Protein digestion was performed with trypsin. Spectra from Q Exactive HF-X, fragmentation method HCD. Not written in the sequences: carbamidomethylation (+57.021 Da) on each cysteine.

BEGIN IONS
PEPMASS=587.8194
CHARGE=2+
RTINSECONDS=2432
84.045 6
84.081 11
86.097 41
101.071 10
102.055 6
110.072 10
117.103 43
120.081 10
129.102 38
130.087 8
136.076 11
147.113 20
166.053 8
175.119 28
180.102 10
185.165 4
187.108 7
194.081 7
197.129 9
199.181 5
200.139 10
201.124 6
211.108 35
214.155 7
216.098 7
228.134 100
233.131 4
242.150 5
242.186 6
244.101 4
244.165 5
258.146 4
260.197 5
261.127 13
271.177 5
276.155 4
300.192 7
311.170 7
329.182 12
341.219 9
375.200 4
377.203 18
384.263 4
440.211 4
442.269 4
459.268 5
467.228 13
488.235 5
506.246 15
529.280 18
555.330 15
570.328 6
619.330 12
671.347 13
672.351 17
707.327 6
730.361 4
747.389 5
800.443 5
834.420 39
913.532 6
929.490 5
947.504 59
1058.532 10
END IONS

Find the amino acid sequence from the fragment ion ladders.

Charge 2+ and m/z 587.8194 put the neutral mass of the precursor at 1173.624 Da.

y ions read from the C-terminal end; the starting point is water plus a proton (19.018):
y1 147.113: +128.095 = K
y2 276.155: +129.042 = E
y3 377.203: +101.048 = T
y4 506.246: +129.043 = E
y5 619.330: +113.084 = L/I
y6 747.389: +128.059 = Q
y7 834.420: +87.031 = S
y8 947.504: +113.084 = L/I
Delta mass, final y ion to intact peptide (MH+): 227.13 = possibly A + R, or L/I + N, or Q + V

Here is the b series, read from the N-terminus and starting from a proton (1.007):
b2 228.134: +227.127 = possibly A + R, or L/I + N, or Q + V
b3 341.219: +113.085 = L/I

Putting the steps together: {227.127}LSQLETEK. This is not a full sequence. L is written for L/I.

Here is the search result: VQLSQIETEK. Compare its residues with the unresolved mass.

VQ accounts for the 227.127 gap (calc. 227.127).
Peptide mass: 1173.624 Da (calculated).

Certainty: 99%
Interpreted peaks:
84.045,E-18 immonium
84.081,K-17 immonium
86.097,L/I immonium
101.071,Q immonium
102.055,E immonium
129.102,y1-18
130.087,y1-17
147.113,y1
200.139,a2
201.124,LS internal
211.108,b2-17
214.155,QL-28 internal
216.098,SQ internal
228.134,b2
242.150,QL internal
258.146,y2-18
276.155,y2
311.170,QLS-18 internal
329.182,QLS internal
341.219,b3
377.203,y3
442.269,LSQI internal
488.235,y4-18
506.246,y4
529.280,y9-18^2
619.330,y5
730.361,y6-17
747.389,y6
834.420,y7
929.490,y8-18
947.504,y8
1058.532,y9-17